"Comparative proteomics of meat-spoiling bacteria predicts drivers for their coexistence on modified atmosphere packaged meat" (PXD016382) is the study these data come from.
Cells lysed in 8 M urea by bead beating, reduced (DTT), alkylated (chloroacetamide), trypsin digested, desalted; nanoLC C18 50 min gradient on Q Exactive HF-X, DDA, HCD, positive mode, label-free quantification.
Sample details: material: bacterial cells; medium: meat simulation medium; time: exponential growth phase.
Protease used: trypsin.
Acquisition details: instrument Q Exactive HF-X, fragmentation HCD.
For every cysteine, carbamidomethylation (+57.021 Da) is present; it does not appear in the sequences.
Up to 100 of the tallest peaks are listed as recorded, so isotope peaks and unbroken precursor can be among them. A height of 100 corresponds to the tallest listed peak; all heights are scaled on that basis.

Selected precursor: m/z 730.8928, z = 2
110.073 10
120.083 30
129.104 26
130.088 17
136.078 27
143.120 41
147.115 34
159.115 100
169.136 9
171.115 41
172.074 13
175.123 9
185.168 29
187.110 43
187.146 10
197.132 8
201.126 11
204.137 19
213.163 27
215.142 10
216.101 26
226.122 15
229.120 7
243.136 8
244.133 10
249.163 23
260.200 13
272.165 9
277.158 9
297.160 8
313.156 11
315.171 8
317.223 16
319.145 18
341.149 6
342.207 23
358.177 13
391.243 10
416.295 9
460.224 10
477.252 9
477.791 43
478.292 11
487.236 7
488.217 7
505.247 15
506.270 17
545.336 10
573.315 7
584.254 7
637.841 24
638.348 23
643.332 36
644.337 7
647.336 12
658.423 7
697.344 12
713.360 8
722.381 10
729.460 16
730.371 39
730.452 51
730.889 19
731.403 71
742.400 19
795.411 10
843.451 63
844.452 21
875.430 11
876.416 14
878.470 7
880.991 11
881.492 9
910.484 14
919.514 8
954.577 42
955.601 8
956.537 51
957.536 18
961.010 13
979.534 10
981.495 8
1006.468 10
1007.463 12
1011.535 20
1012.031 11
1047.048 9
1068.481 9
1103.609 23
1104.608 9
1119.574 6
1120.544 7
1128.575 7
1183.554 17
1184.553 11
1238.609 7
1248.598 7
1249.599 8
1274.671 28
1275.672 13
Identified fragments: 147.115 is y1 +K; 260.200 is y2 +L; 391.243 is y3 +M; 506.270 is y4 +D; 643.332 is y5 +H; 742.400 is y6 +V; 843.451 is y7 +T; 956.537 is y8 +I; 1103.609 is y9 +F; 1274.671 is y11 +GN; 637.841 is y11++; 187.110 is b2 +SV; 244.133 is b3 +G; 358.177 is b4 +N; 505.247 is b5 +F; 129.104 is y1-H2O; 130.088 is y1-NH3; 226.122 is b3-H2O; 341.149 is b4-NH3; 487.236 is b5-H2O; 488.217 is b5-NH3; 159.115 is a2; 477.252 is a5; 722.381 is parent-NH3++; 730.889 is parent++; 172.074 is internal GN; 187.146 is internal IT-CO; 197.132 is internal IT-H2O; 201.126 is internal TV; 215.142 is internal IT; 319.145 is internal GNF; 110.073 is imm H; 120.083 is imm F; 638.348 is y11++ isotope; 644.337 is y5 isotope; 844.452 is y7 isotope; 957.536 is y8 isotope; 1104.608 is y9 isotope; 1275.672 is y11 isotope
Ranked matches:
1. SVGNFITVHDMLK (99%)
Chemical formula: C65H105N17O19S
Error: +14.9 ppm
Explained intensity: 46%
Bonds covered: 11 of 12
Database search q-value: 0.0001
Organism: Brochothrix thermosphacta
Measured neutral mass: 1459.771 Da
Residues whose order the peaks leave open: S1-V2